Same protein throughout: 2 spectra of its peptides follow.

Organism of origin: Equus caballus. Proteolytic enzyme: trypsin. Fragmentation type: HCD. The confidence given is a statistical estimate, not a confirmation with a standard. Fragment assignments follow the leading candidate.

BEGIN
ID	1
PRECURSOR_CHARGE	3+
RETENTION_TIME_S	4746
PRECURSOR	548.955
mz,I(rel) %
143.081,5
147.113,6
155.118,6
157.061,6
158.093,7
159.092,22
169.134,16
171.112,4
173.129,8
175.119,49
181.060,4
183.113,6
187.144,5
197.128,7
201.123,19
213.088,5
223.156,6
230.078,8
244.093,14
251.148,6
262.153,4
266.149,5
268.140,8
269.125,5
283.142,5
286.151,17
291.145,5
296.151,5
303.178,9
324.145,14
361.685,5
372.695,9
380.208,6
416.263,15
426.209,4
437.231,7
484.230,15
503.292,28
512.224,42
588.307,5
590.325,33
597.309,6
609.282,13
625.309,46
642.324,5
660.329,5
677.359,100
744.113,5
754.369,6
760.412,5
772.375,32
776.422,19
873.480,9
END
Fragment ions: y1-NH3 (158.09); W immonium (159.09); internal PV-CO (169.13); internal SI-CO (173.13); y1 (175.12); internal SI-H2O (183.11); internal PV (197.13); internal SI (201.12); internal HI-CO (223.16); internal HI (251.15); y2-NH3 (286.15); internal WH-CO (296.15); y2 (303.18); internal WH (324.15); y7-NH3^2+ (380.21); y3 (416.26); b7-H2O^2+ (426.21); internal WHI (437.23); a4 (484.23); y4 (503.29); b4 (512.22); y5 (590.33); a5 (597.31); b5 (625.31); y6-NH3 (660.33); y6 (677.36); b6-H2O (754.37); b6 (772.38); y7 (776.42); y8 (873.48)
Rank 1: STWHIFPVSSSIQR (99%)

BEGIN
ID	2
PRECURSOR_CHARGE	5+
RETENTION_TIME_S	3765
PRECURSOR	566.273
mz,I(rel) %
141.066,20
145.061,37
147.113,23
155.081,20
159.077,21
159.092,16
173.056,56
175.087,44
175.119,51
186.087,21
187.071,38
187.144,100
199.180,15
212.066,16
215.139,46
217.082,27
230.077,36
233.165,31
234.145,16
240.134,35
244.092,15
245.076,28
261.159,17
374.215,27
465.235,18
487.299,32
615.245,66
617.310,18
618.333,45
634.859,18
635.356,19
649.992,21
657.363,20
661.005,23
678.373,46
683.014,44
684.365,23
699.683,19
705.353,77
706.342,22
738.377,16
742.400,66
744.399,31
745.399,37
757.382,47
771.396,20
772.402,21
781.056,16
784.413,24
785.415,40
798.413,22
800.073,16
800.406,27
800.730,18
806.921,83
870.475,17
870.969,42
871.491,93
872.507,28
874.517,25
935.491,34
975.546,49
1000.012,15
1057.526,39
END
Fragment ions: a2 (145.06); internal GE-CO (159.08); b2 (173.06); y1 (175.12); internal GAG (186.09); internal GE (187.07); b3-H2O (212.07); internal DE-CO (217.08); b3 (230.08); internal FL-CO (233.17); internal GGE (244.09); internal DE (245.08); internal FL (261.16); y3 (374.22); y4 (487.30); y5 (618.33); y10^2+ (634.86); y10^2+ isotope (635.36); y11^2+ (678.37); y17^3+ (705.35); y18^3+ (738.38); y12^2+ (742.40); y19^3+ (757.38); y20^3+ (781.06); y13-NH3^2+ (798.41); y21^3+ (800.07); y21^3+ isotope (800.41); y13^2+ (806.92); y14^2+ (870.97); y15^2+ (935.49); y8 (975.55); y16^2+ (1000.01); y17^2+ (1057.53)
Rank 1: DGGEAGAGVDEEKEQSHRPFLMLQAR (99%)

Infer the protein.
Inhibin beta A chain (INHBA, P55102).

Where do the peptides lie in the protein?
STWHIFPVSSSIQR (216-229), DGGEAGAGVDEEKEQSHRPFLMLQAR (273-298).

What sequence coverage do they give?
40 of 426 residues; coverage 9%.